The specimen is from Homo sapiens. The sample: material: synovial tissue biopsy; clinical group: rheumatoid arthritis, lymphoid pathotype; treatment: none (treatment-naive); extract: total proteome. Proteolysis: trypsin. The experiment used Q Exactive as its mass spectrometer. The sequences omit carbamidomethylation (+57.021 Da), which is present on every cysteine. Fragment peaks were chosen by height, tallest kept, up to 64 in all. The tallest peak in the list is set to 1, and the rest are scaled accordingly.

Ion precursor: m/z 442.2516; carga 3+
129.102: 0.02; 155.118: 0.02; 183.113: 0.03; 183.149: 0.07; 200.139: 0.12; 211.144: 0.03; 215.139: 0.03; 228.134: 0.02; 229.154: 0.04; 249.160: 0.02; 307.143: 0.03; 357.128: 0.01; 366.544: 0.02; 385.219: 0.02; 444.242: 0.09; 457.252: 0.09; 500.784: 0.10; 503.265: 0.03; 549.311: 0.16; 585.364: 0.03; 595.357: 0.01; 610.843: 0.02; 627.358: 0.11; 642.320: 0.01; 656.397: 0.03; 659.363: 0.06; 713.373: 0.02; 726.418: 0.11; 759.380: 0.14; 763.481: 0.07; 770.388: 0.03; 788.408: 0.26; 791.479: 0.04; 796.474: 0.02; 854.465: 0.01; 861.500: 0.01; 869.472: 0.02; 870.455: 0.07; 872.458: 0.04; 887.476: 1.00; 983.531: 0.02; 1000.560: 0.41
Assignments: {"307.143": "y2 +CK", "503.265": "y4 +PV", "659.363": "y5 +R", "788.408": "y6 +E", "887.476": "y7 +V", "444.242": "y7(2+)", "1000.560": "y8 +I", "500.784": "y8(2+)", "549.311": "y9(2+) +P", "366.544": "y9(3+)", "228.134": "b2 +NL", "129.102": "y1-H2O", "869.472": "y7-H2O", "870.455": "y7-NH3", "983.531": "y8-NH3", "200.139": "a2", "183.149": "internal LP-CO", "211.144": "internal LP", "385.219": "internal VER", "595.357": "internal PIVER"}
Sequence: NLPIVERPVCK
P(correct): 0.85
Not ruled out: NLPLVERPVCK, 0.15
Leucine and isoleucine cannot be told apart here.
Mass error: -0.2 ppm | Explained intensity: 73% | Bond coverage: 7 of 10 | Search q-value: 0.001 | Stretches of unproven order: N1-L2, P8-V9, C10-K11